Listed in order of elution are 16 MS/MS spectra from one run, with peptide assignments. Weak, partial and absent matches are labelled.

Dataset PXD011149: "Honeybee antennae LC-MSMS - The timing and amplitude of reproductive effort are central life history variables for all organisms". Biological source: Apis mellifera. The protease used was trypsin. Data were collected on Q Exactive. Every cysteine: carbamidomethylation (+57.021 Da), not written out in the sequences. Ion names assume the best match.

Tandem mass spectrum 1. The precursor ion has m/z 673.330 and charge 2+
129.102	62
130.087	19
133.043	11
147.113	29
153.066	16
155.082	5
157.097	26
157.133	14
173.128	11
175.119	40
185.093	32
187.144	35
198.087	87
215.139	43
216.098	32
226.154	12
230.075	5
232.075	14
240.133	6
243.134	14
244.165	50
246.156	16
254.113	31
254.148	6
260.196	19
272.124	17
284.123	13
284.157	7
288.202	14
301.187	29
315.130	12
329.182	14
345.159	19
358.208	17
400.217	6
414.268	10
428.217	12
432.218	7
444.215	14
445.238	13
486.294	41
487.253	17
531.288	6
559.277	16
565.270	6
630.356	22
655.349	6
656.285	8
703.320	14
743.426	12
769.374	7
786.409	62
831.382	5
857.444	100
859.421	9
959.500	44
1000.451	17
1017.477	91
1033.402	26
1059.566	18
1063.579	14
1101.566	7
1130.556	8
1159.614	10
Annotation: y1 +K 147.113, y2 +P 244.165, y3 +N 358.208, y4 +S 445.238, y5 +N 559.277, y7 +LN 786.409, y8 +A 857.444, y9 +C 1017.477, y10 +L 1130.556, b3 +GSA 216.098, b4 +L 329.182, y1-H2O 129.102, y1-NH3 130.087, y2-H2O 226.154, y4-NH3 428.217, y9-NH3 1000.451, b3-H2O 198.087, b8-H2O 769.374, a4 301.187, CA internal 232.075, ALC internal 345.159, imm C(cam) 133.043
Putative peptide: GSALCALNNSNPK
Confidence: 99%
Likely co-fragmented peptide: SPSITDEKPELK (2+), giving b2 185.093, y2 260.196, b3 272.124, y4 486.294, y6 743.426, y8 959.500, y10 1159.614

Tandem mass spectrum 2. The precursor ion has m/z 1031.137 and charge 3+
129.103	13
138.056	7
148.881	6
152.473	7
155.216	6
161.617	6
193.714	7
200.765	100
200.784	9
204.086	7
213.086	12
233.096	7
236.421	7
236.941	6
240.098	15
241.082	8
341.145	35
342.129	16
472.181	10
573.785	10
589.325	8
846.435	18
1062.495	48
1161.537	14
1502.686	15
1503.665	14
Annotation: y5 589.325, y9 1062.495, y13 1502.686, b10 1161.537, y1-H2O 129.103, b2-H2O 240.098, b2-NH3 241.082, b3-H2O 341.145, b3-NH3 342.129, b4-H2O 472.181, PD internal 213.086
Putative peptide: EQTMIDDSKLNNEAPDEVSEEQNQTVK
Confidence: 60%
Alternative assignments: something unlisted (confidence 40%)

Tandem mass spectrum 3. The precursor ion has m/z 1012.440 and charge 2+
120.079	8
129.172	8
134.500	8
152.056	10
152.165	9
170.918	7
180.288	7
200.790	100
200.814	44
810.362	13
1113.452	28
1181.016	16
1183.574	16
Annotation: y6 810.362, y9 +DTS 1113.452
Putative peptide: (pyro)-QLQNTDDIDTSYQDQEK
Confidence: 60%
Alternative assignments: something unlisted (confidence 40%)

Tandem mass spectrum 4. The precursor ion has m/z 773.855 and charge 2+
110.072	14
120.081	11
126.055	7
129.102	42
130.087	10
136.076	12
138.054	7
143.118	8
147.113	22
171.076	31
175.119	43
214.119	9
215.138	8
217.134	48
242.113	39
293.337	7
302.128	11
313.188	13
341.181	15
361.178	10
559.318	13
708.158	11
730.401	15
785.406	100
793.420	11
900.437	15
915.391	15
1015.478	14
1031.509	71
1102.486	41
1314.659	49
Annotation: y1 +R 175.119, y5 559.318, y7 +PE 785.406, y8 +D 900.437, y9 +D 1015.478, y10 +S 1102.486, imm F 120.081
Putative peptide: EAPFSDDPEALAER
Confidence: 90%

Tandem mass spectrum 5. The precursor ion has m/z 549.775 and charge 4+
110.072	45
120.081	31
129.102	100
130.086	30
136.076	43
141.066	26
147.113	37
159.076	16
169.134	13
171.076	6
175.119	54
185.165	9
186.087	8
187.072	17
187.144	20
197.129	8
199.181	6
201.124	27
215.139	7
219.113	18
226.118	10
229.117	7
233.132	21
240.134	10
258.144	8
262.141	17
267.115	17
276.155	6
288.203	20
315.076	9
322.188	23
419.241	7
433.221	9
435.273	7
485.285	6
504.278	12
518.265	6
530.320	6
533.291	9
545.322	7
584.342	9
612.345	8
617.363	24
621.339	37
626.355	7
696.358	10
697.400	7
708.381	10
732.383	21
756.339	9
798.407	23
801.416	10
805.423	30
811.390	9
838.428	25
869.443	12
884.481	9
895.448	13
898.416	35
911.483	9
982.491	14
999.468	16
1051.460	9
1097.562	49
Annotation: y1 +K 147.113, y2 +E 276.155, y4 +EK 533.291, y5 +Y 696.358, y6 +D 811.390, y7 +S 898.416, y8 +T 999.468, b2 +AD 187.072, b7 798.407, b8 +I 911.483, y1-H2O 129.102, y1-NH3 130.086, a2 159.076, a3 258.144, imm Y 136.076
Putative peptide: ADVIRDQIANTTSDYEKEK
Confidence: 99%

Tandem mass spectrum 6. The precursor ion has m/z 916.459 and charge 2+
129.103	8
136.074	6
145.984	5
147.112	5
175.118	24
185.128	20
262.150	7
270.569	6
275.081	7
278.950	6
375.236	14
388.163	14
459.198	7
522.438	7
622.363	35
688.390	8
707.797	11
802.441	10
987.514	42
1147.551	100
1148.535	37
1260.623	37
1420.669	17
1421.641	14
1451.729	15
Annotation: y1 +R 175.118, y2 +S 262.150, y3 +I 375.236, y6 +ALE 688.390, y7 +N 802.441, y9 +GQ 987.514, y10 +C 1147.551, y11 +I 1260.623, y12 +C 1420.669, b2 +LA 185.128, NC internal 275.081, LNC internal 388.163, ALNC internal 459.198
Putative peptide: LALNCICGQNALEISR
Confidence: 99%

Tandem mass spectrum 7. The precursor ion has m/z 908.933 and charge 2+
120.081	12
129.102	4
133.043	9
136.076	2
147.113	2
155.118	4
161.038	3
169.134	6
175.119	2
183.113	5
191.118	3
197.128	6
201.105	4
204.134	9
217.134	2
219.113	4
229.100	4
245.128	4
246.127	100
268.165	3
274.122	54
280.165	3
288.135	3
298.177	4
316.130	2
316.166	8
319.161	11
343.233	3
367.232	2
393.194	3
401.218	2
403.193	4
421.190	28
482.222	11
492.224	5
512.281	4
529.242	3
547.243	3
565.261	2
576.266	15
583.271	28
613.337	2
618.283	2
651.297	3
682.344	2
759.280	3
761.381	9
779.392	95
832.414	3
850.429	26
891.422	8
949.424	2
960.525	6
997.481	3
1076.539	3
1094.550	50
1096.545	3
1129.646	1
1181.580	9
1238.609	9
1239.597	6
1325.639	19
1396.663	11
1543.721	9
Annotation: y1 +K 147.113, y2 +G 204.134, y3 +D 319.161, y4 +Y 482.222, y5 +T 583.271, y6 +V 682.344, y7 +P 779.392, y8 +A 850.429, y10 +PF 1094.550, y11 +S 1181.580, y12 +G 1238.609, y13 +S 1325.639, y14 +A 1396.663, b2 +CI 274.122, b3 +F 421.190, b4 +A 492.224, y1-H2O 129.102, y5-H2O 565.261, y7-H2O 761.381, y8-H2O 832.414, y10-H2O 1076.539, b9-H2O 949.424, a1 133.043, a2 246.127, a3 393.194, PV-CO internal 169.134, FA-CO internal 191.118, PV internal 197.128, PF-CO internal 217.134, FA internal 219.113, PF internal 245.128, APV internal 268.165, PVT-H2O internal 280.165, PVT internal 298.177, PFA internal 316.166, PVTYD internal 576.266, PFAPVT internal 613.337, imm F 120.081, imm Y 136.076
Putative peptide: CIFASGSPFAPVTYDGK
Confidence: 99%

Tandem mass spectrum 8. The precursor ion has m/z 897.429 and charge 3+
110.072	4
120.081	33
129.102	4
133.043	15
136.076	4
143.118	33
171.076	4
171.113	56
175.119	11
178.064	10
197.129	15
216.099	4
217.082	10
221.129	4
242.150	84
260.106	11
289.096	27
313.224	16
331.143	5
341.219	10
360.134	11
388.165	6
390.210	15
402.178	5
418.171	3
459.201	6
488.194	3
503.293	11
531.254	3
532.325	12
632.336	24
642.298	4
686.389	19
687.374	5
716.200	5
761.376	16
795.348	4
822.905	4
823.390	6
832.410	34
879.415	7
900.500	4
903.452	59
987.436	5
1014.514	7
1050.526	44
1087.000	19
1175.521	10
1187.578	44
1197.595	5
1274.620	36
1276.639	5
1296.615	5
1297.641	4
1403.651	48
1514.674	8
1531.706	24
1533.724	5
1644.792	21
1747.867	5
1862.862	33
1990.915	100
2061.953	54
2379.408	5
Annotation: y1 +R 175.119, y3 +SQ 390.210, y4 +I 503.293, y5 +E 632.336, y6 +E 761.376, y7 +A 832.410, y8 +A 903.452, y9 +F 1050.526, y10 +H 1187.578, y11 +S 1274.620, y12 +E 1403.651, y13 +Q 1531.706, y14 +L 1644.792, y14^2 822.905, y16 +SM 1862.862, y18 +GA 1990.915, y19 +A 2061.953, y21^2 +CQ 1175.521, b2 +VA 171.113, b3 +A 242.150, b4 +V 341.219, y13-NH3 1514.674, y15-H2O^2 879.415, y18-NH3^2 987.436, y20-NH3^2 1087.000, a2 143.118, a4 313.224, SQ internal 216.099, ES internal 217.082, VC internal 260.106, CQ internal 289.096, AVC internal 331.143, CQA internal 360.134, VCQ internal 388.165, AAVC internal 402.178, AVCQ internal 459.201, imm H 110.072, imm F 120.081, imm C(cam) 133.043
Putative peptide: VAAVCQAGASMLQESHFAAEEISQR
Confidence: 99%

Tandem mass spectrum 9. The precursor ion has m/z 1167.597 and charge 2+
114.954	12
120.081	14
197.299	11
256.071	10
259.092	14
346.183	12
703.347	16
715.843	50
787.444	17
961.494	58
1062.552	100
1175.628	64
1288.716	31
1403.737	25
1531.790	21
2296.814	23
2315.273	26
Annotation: y3 +GNR 346.183, y8 787.444, y10 +SS 961.494, y11 +T 1062.552, y12 +L 1175.628, y13 +I 1288.716, y14 +D 1403.737, y15 +Q 1531.790, EE internal 259.092, imm F 120.081
Putative peptide: LVQGFEEQDILTSSGVTLAGNR
Confidence: 90%

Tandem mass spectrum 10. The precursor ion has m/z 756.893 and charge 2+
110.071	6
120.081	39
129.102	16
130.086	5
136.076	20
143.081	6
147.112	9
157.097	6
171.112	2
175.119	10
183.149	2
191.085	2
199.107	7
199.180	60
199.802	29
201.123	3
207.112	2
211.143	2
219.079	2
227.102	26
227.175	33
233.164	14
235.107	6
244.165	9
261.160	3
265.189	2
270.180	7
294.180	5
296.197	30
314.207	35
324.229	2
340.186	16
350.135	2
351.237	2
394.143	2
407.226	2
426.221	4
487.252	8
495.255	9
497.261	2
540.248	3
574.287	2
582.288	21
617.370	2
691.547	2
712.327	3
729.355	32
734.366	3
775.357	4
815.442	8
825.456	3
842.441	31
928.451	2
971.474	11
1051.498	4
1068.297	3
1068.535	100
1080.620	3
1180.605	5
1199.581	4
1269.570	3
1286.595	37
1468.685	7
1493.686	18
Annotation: y1 +K 147.112, y2 +F 294.180, y4 +SN 495.255, y5 +S 582.288, y6 +F 729.355, y7 +I 842.441, y8 +E 971.474, y9 +P 1068.535, y10 +M 1199.581, y11 +S 1286.595, b2 +LI 227.175, b3 +S 314.207, y1-H2O 129.102, y1-NH3 130.086, y6-NH3 712.327, y9-NH3 1051.498, y11-NH3 1269.570, b3-H2O 296.197, a2 199.180, SM-CO internal 191.085, PE-CO internal 199.107, IS internal 201.123, FS-CO internal 207.112, SM internal 219.079, PE internal 227.102, IF-CO internal 233.164, FS internal 235.107, IF internal 261.160, PEI internal 340.186, PEIF internal 487.252, PEIFS internal 574.287, imm F 120.081
Putative peptide: LISMPEIFSSNFK
Confidence: 99%

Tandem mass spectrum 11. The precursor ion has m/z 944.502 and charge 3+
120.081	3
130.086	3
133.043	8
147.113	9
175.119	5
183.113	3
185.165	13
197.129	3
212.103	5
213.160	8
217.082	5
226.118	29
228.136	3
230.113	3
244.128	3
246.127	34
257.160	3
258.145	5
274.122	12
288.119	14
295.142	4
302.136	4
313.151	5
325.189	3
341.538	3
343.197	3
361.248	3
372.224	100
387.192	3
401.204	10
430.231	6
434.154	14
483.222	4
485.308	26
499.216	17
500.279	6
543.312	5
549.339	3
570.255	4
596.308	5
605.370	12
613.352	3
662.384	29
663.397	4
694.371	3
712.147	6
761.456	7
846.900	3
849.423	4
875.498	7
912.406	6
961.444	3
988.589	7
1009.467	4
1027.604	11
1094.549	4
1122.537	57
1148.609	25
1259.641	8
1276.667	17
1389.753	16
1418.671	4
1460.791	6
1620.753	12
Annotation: y1 +K 147.113, y3 +PQ 372.224, y4 +I 485.308, b2 +CI 274.122, b3 +C 434.154, b7 912.406, b8 +P 1009.467, b9 +I 1122.537, b14 1620.753, y1-NH3 130.086, y2-H2O 257.160, y2-NH3 258.145, a1 133.043, a2 246.127, a9 1094.549, PN internal 212.103, PQ internal 226.118, TQ internal 230.113, TAD internal 288.119, PNT-H2O internal 295.142, PNT internal 313.151, IPN internal 325.189, TQI internal 343.197, LSTQ internal 430.231, PNTAD internal 499.216, PNTADA internal 570.255
Putative peptide: CICLLDHPIPNTADALSTQIIIPQK
Confidence: 90%

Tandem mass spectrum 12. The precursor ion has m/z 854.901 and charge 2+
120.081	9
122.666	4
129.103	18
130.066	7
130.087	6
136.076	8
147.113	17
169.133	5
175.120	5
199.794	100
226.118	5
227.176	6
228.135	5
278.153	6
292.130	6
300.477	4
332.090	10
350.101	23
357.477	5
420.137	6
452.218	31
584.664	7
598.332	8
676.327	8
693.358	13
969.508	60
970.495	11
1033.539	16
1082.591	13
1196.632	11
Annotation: y1 +K 147.113, y2 +M 278.153, y4 +SS 452.218, y6 +QL 693.358, y8 +LY 969.508, y9 +I 1082.591, y10 +N 1196.632, b3 +DSM(ox) 350.101, y1-H2O 129.103, y1-NH3 130.087, y6-NH3 676.327, b3-H2O 332.090, IL internal 227.176, NI internal 228.135, YQ internal 292.130, imm Y 136.076
Putative peptide: DSM(ox)YNILYQLSSMK
Confidence: 99%

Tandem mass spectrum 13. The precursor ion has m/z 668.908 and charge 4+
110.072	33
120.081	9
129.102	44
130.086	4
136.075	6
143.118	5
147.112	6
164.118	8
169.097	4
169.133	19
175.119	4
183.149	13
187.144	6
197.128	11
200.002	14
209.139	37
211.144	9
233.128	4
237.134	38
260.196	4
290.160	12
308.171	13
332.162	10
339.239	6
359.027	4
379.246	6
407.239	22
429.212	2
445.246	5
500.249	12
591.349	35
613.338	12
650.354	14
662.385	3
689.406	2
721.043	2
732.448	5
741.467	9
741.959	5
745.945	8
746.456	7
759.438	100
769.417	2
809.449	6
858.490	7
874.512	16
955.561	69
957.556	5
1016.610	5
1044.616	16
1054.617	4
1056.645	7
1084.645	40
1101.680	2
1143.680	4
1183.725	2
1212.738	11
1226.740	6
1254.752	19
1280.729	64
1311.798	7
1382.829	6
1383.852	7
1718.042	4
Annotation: y1 +K 147.112, y2 +I 260.196, y5 +PYA 591.349, y6 +A 662.385, y7 +P 759.438, y9 +PV 955.561, y10 +V 1054.617, b2 +HV 237.134, b3 +A 308.171, b4 +V 407.239, b13^2 689.406, b14^2 +I 745.945, b16 +KV 1718.042, y1-H2O 129.102, y1-NH3 130.086, b3-H2O 290.160, b24-H2O^2 1254.752, a2 209.139, a4 379.246, PA internal 169.097, VP-CO internal 169.133, PI-CO internal 183.149, VP internal 197.128, PI internal 211.144, APY internal 332.162, PIK internal 339.239, PAPY internal 429.212, PYAI internal 445.246, PAPYA internal 500.249, PAPYAI internal 613.338, imm H 110.072, imm Y 136.075
Putative peptide: HVAVPVERPVPVPIKVPVPAPYAIK
Confidence: 99%

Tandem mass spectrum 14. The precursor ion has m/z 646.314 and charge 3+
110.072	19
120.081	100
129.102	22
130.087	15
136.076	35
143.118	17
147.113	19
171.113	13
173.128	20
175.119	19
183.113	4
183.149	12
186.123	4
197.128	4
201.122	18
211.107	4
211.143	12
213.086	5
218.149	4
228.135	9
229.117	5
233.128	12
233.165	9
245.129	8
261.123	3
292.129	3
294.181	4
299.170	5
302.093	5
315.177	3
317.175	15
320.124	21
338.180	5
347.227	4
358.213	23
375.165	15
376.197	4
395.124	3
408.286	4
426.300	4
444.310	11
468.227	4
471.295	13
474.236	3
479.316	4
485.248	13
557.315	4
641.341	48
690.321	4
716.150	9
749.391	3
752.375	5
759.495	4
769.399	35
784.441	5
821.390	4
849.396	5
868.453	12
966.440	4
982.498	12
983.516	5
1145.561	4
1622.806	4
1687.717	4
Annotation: y1 +R 175.119, y2 +Y 338.180, y3 +F 485.248, y5 +GV 641.341, y6 +Q 769.399, y7 +V 868.453, y8 +N 982.498, y9 +Y 1145.561, b3 +DGF 320.124, y3-NH3 468.227, y6-NH3 752.375, a3 292.129, DP internal 213.086, VQ internal 228.135, PY-CO internal 233.128, PY internal 261.123, PYN internal 375.165, PYNV internal 474.236, imm F 120.081, imm Y 136.076
Putative peptide: DGFLFDPYNVQGVFYR
Confidence: 99%

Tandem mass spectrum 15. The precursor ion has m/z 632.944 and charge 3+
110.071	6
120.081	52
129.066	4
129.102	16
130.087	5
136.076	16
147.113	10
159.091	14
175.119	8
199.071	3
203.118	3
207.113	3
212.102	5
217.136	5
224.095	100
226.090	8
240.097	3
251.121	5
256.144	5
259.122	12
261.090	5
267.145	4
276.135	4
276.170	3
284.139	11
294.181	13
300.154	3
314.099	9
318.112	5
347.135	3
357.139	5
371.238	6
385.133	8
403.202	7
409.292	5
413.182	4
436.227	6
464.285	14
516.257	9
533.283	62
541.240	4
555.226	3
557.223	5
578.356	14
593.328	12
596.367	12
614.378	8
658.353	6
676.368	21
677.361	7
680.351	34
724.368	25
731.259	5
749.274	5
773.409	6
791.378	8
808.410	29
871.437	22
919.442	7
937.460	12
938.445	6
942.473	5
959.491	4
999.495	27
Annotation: y1 +K 147.113, y2 +F 294.181, y4 +GL 464.285, y5 +E 593.328, y6 +M 724.368, y7 +F 871.437, y7^2 436.227, y8 +A 942.473, y9 +G 999.495, y1-H2O 129.102, y1-NH3 130.087, b2-H2O 199.071, b3-H2O 314.099, b4-H2O 385.133, b7-H2O 749.274, GAF internal 276.135, EGL internal 300.154, MEG internal 318.112, SMGA internal 347.135, imm F 120.081, imm Y 136.076
Putative peptide: ESDAYNSMGAFMEGLFK
Confidence: 99%
Likely co-fragmented peptide: KFELSAPWEQFPNFR (3+), giving y1 175.119, b2 276.170, y4 533.283, b6 676.368, y5 680.351, y6 808.410, b8 959.491

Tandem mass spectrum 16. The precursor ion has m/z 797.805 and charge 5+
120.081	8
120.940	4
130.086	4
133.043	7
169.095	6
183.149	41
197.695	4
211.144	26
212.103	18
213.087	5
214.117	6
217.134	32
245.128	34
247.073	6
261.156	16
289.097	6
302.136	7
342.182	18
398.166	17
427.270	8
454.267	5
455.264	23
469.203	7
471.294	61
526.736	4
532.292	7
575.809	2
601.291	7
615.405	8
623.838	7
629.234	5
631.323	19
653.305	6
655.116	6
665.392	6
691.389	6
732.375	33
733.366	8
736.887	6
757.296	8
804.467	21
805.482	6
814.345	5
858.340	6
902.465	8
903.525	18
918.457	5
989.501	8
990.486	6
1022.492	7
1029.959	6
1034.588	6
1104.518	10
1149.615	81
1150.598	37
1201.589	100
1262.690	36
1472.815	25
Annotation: y2 +NK 261.156, y4 +PL 471.294, y5 +C 631.323, y6 +T 732.375, y8 +GI 902.465, y9 +S 989.501, y10 +D 1104.518, y11 +P 1201.589, y11^2 601.291, y19^2 1029.959, b2 +VN 214.117, b7 691.389, b8 +I 804.467, b9 +V 903.525, b10 +M 1034.588, b11 +D 1149.615, b12 +I 1262.690, b14 +PI 1472.815, y1-NH3 130.086, y4-NH3 454.267, IP-CO internal 183.149, IP internal 211.144, PN internal 212.103, PD internal 213.087, PF-CO internal 217.134, PF internal 245.128, MD internal 247.073, CQ internal 289.097, PFP internal 342.182, PNAD internal 398.166, PIPF internal 455.264, PNADA internal 469.203, PNADAC internal 629.234, imm F 120.081, imm C(cam) 133.043
Putative peptide: VNAIVHGIVMDIPIPFPLPNADACQTPDSGITCPLNK
Confidence: 90%